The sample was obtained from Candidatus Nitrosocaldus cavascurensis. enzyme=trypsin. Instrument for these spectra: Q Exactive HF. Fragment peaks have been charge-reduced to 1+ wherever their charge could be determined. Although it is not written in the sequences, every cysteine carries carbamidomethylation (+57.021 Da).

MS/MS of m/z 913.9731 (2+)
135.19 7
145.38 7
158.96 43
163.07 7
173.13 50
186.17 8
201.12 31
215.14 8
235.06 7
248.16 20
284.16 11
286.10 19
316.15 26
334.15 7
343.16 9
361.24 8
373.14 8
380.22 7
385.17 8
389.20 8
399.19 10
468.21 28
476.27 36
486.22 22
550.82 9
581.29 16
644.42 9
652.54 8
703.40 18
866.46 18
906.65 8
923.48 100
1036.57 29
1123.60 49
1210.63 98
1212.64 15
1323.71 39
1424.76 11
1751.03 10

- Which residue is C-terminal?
  It is lysine (K).

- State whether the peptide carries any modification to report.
  No, none to report.

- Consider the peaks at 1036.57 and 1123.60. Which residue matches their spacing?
  With a residue mass of 87.03, serine (S) matches the gap of 87.03.

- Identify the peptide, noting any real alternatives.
  SIDSTLSSLGYNIDITK (almost certain)

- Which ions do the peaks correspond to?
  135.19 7 unknown
145.38 7 unknown
158.96 43 unknown
163.07 7 unknown
173.13 50 a2
186.17 8 unknown
201.12 31 b2
215.14 8 int TL
235.06 7 unknown
248.16 20 y2
284.16 11 unknown
286.10 19 unknown
316.15 26 b3
334.15 7 unknown
343.16 9 int NID
361.24 8 y3
373.14 8 unknown
380.22 7 unknown
385.17 8 b4-18
389.20 8 int STLS
399.19 10 unknown
468.21 28 unknown
476.27 36 y4
486.22 22 b5-18
550.82 9 unknown
581.29 16 unknown
644.42 9 unknown
652.54 8 unknown
703.40 18 y6
866.46 18 y7
906.65 8 unknown
923.48 100 y8
1036.57 29 y9
1123.60 49 y10
1210.63 98 y11
1212.64 15 unknown
1323.71 39 y12
1424.76 11 y13
1751.03 10 unknown

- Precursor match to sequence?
  That is an error of +0.4 ppm, since the calculated m/z is 913.9727.

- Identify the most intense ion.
  m/z 923.48 is y8: the last 8 residues (GYNIDITK), charge 1+.

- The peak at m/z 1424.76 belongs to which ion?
  m/z 1424.76 is due to y13, that is, the last 13 residues (TLSSLGYNIDITK), charge 1+.